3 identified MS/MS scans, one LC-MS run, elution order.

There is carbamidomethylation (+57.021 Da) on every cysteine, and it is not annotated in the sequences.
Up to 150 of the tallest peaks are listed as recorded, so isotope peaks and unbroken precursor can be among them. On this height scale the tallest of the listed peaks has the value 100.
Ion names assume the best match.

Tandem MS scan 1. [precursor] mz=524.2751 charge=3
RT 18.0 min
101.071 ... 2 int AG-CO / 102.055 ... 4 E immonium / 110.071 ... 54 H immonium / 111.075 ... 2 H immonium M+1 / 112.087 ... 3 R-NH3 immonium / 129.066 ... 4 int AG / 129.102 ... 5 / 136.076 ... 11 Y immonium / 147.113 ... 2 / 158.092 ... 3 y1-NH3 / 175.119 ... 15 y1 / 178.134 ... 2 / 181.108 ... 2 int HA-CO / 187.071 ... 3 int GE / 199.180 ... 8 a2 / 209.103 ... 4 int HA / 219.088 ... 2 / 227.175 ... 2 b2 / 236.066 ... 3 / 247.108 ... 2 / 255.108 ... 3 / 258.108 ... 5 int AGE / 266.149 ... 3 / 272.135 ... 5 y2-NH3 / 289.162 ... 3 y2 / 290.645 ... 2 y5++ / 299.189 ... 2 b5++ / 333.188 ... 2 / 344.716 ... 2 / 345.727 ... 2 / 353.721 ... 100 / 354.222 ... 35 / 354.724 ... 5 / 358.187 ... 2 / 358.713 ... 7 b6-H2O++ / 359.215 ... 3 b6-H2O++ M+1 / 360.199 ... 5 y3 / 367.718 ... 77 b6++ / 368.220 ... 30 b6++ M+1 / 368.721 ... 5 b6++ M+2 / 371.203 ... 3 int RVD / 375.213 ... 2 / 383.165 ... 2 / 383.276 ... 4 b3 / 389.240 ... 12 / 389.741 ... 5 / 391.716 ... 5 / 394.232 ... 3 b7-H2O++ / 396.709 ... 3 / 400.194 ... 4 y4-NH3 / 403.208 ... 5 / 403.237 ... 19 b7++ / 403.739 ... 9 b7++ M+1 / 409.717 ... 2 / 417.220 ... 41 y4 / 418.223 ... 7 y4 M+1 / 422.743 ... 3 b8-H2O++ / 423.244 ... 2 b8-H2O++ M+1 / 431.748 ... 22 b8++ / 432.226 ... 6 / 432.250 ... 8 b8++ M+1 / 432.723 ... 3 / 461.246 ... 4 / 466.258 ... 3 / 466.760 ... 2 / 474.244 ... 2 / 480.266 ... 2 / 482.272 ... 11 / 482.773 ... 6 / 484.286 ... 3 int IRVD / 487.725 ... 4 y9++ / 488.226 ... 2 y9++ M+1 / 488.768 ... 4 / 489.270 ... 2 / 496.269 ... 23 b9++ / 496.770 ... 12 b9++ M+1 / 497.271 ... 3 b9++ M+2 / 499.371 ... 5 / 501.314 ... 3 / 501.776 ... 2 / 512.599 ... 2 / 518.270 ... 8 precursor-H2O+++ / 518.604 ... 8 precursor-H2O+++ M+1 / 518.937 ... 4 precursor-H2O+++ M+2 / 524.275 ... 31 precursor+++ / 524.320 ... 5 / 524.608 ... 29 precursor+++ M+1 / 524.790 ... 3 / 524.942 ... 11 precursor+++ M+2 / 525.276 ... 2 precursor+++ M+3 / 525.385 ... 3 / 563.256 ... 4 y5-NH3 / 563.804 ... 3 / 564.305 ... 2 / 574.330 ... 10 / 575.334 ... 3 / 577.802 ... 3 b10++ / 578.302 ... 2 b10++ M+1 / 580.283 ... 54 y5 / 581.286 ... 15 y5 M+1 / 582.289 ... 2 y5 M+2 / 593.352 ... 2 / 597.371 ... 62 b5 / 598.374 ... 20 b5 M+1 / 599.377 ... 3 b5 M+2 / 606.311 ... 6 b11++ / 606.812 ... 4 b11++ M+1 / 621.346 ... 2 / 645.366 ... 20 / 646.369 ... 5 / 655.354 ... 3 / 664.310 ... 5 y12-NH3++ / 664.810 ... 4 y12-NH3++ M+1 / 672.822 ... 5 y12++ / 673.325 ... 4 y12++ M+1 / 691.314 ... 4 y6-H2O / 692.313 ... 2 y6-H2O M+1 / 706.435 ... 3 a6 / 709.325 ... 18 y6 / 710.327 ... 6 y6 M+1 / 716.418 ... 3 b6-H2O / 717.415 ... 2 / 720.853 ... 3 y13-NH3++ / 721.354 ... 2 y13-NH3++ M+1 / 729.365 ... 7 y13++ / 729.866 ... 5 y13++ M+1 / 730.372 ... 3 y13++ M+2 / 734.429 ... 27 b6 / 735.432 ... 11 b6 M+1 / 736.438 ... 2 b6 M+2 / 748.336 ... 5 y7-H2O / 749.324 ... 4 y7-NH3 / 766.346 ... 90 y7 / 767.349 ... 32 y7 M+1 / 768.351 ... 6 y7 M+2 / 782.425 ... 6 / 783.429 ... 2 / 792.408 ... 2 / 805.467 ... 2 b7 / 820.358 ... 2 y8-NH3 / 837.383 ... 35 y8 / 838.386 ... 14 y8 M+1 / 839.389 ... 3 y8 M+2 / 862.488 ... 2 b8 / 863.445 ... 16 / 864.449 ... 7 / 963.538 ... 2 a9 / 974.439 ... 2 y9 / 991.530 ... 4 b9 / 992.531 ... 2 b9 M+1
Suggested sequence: IIRVDHAGEYGANR - 0.99
Share of listed intensity explained: 74% | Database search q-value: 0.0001 | Order not fixed by the main ion series: V4-D5

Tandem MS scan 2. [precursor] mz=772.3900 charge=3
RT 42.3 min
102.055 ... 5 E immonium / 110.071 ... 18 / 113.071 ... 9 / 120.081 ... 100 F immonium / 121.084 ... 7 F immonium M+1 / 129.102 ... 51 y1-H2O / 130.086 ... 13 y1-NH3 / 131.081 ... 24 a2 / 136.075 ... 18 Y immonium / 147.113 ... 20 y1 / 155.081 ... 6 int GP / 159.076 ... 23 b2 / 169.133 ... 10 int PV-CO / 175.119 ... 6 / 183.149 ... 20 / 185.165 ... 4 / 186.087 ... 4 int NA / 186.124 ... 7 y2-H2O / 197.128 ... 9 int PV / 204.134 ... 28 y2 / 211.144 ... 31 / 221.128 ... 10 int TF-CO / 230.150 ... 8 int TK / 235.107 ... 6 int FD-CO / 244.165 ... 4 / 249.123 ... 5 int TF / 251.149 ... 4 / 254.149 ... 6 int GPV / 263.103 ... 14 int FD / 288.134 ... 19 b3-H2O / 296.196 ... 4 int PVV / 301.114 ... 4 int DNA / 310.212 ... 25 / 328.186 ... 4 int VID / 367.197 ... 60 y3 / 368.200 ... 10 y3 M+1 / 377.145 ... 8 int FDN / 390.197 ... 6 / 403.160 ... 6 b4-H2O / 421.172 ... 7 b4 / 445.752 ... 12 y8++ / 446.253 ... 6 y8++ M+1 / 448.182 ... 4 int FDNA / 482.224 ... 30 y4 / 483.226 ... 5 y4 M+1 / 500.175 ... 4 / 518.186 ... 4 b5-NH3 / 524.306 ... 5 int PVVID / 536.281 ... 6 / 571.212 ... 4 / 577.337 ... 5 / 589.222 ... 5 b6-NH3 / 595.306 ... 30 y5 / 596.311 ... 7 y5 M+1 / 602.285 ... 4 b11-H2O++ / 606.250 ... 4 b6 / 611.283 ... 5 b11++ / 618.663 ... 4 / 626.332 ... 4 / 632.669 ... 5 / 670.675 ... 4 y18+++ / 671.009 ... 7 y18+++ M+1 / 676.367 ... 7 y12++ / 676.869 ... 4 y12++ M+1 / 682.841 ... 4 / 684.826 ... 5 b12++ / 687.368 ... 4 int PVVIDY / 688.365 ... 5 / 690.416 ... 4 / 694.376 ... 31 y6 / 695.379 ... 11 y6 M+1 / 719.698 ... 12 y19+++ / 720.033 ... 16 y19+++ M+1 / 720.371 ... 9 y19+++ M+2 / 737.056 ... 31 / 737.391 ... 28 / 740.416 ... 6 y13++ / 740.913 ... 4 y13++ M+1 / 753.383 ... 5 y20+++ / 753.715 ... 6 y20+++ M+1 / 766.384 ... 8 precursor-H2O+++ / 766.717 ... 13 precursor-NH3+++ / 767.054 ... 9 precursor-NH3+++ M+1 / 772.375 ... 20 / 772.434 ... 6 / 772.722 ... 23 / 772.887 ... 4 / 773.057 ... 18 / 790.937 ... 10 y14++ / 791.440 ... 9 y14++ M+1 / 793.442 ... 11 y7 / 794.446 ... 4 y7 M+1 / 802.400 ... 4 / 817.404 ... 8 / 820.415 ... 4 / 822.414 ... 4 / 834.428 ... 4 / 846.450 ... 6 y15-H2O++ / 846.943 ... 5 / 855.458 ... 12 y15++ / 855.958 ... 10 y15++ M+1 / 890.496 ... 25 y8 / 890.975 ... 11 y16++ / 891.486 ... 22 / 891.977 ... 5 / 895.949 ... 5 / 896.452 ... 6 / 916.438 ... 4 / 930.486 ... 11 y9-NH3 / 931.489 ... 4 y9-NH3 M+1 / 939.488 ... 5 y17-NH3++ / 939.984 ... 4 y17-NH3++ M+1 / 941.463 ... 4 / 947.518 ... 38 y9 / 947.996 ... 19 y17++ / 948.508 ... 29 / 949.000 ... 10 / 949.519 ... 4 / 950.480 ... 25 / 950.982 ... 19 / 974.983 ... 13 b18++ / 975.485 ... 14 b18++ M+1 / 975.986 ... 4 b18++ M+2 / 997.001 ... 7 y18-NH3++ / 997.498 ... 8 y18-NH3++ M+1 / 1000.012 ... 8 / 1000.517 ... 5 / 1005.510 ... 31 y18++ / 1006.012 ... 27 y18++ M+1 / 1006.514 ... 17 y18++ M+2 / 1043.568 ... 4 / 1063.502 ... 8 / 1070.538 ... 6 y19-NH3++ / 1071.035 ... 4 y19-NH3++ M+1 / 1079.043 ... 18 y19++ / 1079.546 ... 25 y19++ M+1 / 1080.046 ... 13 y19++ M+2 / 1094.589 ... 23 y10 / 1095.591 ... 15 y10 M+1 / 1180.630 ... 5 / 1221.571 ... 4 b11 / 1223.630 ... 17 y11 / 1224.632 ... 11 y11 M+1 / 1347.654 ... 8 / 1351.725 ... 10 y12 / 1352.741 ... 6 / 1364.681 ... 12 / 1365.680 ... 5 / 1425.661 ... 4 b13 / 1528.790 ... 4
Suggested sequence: GTFDNAETKKEFGPVVIDYGK - 0.99
Share of listed intensity explained: 70% | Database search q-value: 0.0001 | Order not fixed by the main ion series: none

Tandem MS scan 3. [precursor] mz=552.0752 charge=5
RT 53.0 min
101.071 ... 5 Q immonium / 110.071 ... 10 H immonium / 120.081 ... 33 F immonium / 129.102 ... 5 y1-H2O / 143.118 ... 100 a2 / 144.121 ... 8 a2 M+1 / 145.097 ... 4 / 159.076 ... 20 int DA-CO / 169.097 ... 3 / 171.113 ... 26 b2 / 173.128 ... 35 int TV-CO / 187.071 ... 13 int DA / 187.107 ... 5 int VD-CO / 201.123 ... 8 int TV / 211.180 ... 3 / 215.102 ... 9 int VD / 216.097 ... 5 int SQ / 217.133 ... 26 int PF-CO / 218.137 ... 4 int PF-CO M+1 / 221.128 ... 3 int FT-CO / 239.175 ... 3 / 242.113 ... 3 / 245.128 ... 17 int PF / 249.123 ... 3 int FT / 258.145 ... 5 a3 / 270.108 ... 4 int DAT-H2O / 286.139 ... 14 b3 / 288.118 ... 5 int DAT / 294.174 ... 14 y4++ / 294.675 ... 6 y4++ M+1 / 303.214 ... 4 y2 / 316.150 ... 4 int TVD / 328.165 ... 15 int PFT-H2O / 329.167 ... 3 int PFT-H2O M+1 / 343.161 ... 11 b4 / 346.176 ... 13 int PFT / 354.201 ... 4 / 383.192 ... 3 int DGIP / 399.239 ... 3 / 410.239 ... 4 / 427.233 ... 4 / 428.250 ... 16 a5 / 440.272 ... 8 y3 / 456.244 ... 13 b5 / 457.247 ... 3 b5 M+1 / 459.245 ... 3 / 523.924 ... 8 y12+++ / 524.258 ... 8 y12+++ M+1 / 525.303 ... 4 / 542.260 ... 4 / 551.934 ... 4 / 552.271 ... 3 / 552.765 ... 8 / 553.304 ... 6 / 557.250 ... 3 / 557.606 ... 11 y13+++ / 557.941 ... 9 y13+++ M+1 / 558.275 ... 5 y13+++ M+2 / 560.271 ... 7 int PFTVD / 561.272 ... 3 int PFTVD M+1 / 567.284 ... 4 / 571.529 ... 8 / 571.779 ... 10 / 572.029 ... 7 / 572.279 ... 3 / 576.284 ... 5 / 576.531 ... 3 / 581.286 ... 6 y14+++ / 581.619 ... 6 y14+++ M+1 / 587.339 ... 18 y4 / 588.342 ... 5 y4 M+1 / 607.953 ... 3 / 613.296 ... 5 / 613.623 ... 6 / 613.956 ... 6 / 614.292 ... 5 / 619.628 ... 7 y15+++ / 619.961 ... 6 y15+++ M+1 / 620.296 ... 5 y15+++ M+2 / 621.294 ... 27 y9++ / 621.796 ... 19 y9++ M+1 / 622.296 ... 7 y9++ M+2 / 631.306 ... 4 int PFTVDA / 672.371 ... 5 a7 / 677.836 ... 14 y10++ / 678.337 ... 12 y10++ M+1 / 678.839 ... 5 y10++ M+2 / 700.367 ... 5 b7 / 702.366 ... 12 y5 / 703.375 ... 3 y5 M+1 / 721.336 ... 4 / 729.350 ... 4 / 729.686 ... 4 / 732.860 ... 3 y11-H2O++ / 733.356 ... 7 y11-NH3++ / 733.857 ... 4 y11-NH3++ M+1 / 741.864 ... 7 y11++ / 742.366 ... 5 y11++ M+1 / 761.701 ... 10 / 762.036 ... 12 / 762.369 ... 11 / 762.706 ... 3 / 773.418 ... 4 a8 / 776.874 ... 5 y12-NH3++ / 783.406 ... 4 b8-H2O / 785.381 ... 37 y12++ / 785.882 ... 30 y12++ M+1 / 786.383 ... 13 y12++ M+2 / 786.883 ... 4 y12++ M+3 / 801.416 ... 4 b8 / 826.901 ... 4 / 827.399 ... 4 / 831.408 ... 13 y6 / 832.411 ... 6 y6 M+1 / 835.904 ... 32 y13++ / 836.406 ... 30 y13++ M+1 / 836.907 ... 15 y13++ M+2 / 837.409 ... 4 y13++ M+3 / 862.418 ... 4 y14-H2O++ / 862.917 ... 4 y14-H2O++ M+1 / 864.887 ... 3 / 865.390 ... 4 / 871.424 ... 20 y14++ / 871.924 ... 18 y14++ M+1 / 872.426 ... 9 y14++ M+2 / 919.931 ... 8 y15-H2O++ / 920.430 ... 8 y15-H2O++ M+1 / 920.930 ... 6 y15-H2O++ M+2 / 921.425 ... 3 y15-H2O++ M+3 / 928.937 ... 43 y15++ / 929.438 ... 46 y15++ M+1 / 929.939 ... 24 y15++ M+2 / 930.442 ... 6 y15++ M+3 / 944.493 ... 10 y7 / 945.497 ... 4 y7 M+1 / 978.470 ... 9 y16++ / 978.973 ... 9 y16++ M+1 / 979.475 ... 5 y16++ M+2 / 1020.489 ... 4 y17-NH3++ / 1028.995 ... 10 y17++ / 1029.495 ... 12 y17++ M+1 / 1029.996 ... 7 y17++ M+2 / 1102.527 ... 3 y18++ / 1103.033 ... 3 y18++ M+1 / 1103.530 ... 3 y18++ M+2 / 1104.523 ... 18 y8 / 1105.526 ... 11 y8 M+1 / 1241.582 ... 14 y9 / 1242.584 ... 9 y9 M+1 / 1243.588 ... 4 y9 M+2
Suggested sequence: GLDGIPFTVDATSQIHCIEDFHRK - 0.99
Share of listed intensity explained: 87% | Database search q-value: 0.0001 | Order not fixed by the main ion series: G1-L2, R23-K24

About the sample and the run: The sample material stems from Homo sapiens. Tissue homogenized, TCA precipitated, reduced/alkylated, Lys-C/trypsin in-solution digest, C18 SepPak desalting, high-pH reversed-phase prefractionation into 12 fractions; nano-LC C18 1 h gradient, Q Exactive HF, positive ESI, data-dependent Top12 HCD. Recorded for this sample: material: right atrium biopsy; clinical group: mitral valve regurgitation; fraction: 3. Proteins were proteolysed with trypsin. Fragmented by HCD.